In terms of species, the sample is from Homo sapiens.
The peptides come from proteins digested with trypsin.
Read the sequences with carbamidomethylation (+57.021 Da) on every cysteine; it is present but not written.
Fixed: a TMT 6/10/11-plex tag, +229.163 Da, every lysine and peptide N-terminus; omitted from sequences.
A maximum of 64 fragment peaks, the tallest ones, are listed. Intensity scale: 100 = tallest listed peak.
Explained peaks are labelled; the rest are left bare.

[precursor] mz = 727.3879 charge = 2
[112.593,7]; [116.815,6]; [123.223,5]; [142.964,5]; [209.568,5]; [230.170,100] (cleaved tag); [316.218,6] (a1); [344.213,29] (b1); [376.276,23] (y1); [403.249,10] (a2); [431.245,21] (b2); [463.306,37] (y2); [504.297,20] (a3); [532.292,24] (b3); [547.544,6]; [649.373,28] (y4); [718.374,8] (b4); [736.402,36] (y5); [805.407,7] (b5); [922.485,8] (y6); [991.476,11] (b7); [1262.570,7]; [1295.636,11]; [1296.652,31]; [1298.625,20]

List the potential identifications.
NSTWSGESK (0.99)